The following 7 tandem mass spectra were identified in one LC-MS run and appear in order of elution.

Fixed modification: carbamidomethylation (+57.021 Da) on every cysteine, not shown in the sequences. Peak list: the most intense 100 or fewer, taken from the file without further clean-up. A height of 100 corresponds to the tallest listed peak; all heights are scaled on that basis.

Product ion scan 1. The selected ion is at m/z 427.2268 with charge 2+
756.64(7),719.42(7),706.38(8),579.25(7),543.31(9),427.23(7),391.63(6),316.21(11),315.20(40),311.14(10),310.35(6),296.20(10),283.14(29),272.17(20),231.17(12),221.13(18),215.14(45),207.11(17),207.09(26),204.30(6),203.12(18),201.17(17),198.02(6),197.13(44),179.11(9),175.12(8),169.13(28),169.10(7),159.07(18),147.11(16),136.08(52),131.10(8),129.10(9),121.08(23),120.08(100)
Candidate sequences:
1. FYIDPAK, 90%
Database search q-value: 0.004 | Protein: H/ACA ribonucleoprotein complex subunit (LOC112282177, A0A2K1KLD0)
Ions assigned:
- 147.11: y1
- 315.20: y3
- 543.31: y5
- 706.38: y6
- 311.14: b2
- 129.10: y1-H2O
- 283.14: a2
- 427.23: precursor++
- 169.10: int(PA)
- 120.08: immonium F
- 136.08: immonium Y
- 316.21: y3 isotope

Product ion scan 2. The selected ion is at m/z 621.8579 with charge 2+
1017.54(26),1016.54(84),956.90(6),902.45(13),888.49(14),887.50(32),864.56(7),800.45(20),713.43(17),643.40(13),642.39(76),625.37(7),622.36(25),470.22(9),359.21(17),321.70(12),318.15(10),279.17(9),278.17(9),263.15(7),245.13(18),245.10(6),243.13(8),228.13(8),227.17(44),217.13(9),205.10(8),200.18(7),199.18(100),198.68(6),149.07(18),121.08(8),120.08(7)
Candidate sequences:
1. LIESSAPGIISR, 90%
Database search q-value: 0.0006 | Protein: ATP synthase subunit alpha, chloroplastic (atpA, Q6YXK3)
Ions assigned:
- 642.39: y6
- 321.70: y6++
- 713.43: y7
- 800.45: y8
- 887.50: y9
- 1016.54: y10
- 227.17: b2
- 625.37: y6-NH3
- 199.18: a2
- 243.13: int(IE)
- 200.18: a2 isotope
- 643.40: y6 isotope
- 888.49: y9 isotope
- 1017.54: y10 isotope

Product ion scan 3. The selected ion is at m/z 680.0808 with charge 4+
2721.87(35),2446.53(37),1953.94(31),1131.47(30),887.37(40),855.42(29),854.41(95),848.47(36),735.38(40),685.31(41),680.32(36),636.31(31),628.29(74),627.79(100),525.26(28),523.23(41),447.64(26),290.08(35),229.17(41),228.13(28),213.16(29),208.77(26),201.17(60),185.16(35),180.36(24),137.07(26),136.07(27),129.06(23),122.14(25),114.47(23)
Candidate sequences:
1. GDNHVLVLCEVLNPDSTPHETNTR, 90%
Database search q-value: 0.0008
Ions assigned:
- 854.41: y7
- 627.79: y11++
- 855.42: y15++
- 523.23: b5
- 636.31: b6
- 735.38: b7
- 848.47: b8
- 628.29: y11++ isotope

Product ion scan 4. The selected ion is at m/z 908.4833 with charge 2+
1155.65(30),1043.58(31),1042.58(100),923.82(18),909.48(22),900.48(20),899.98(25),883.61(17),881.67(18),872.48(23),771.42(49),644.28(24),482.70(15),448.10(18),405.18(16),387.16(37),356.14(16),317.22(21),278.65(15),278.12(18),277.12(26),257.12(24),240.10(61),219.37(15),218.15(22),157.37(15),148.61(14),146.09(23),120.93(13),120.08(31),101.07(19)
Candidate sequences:
1. QQFEQIGLTPEEVVAK, 90%
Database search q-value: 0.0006
Ions assigned:
- 218.15: y2
- 317.22: y3
- 771.42: y7
- 872.48: y8
- 1042.58: y10
- 1155.65: y11
- 257.12: b2
- 240.10: b2-NH3
- 387.16: b3-NH3
- 644.28: b5-NH3
- 101.07: a1
- 899.98: precursor-NH3++
- 277.12: int(FE)
- 356.14: int(PEE)
- 405.18: int(QFE)
- 120.08: immonium F
- 900.48: precursor-NH3++ isotope
- 1043.58: y10 isotope

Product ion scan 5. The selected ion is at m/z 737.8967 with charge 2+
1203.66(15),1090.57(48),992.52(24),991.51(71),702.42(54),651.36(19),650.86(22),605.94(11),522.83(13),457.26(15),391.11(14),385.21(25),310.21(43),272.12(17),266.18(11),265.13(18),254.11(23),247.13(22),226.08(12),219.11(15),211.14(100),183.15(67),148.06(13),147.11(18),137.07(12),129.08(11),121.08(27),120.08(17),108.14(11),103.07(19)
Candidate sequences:
1. SSPLVSSDPTMLLK, 90%
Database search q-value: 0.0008 | Protein: CASTOR/POLLUX/SYM8 ion channel conserved domain-containing protein (LOC112283644, A0A2K1KGJ5)
Ions assigned:
- 147.11: y1
- 702.42: y6
- 991.51: y9
- 1090.57: y10
- 1203.66: y11
- 650.86: y12++
- 272.12: b3
- 385.21: b4
- 254.11: b3-H2O
- 310.21: int(PLV)
- 651.36: y12++ isotope
- 992.52: y9 isotope

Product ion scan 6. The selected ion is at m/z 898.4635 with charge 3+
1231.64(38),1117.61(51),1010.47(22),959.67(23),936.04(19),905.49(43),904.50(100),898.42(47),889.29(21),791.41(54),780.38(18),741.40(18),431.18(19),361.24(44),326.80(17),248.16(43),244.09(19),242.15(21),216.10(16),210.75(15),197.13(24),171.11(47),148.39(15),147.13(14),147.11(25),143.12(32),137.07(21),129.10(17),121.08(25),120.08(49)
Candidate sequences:
1. GLANGTGTLSVFTNENGGVIDDTVITK, 90%
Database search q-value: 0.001 | Protein: Aminomethyltransferase (LOC112289169, A0A2K1JQF2)
Ions assigned:
- 147.11: y1
- 248.16: y2
- 361.24: y3
- 791.41: y7
- 904.50: y8
- 1117.61: y11
- 1231.64: y12
- 171.11: b2
- 242.15: b3
- 129.10: y1-H2O
- 143.12: a2
- 216.10: int(TN)
- 244.09: int(NE)
- 431.18: int(DDTV)
- 120.08: immonium F
- 905.49: y8 isotope

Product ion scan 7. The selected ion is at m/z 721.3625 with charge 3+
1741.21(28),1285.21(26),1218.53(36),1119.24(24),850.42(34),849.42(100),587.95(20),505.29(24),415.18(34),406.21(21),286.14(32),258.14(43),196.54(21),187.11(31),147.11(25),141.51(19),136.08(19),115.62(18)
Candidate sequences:
1. DGIELSTIVGNDVSEQMVQK, 90%
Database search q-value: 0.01 | Protein: Methyltransferase type 11 domain-containing protein (LOC112275691, A0A2K1IK52)
Ions assigned:
- 147.11: y1
- 505.29: y4
- 849.42: y7
- 286.14: b3
- 415.18: b4
- 258.14: a3
- 187.11: int(VS)
- 850.42: y7 isotope

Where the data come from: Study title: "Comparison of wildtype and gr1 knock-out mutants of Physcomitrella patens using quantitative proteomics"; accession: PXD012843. Species sampled: Physcomitrium patens. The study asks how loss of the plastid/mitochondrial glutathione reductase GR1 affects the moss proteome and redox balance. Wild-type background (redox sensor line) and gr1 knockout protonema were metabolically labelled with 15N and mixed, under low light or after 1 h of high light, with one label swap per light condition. The sample: material: protonema; treatment: low light; mixed genotypes: wild type background (plastid roGFP2 sensor line) and gr1 knockout. The enzyme used for digestion was trypsin. Instrument used: Q Exactive. Fragmentation used: HCD.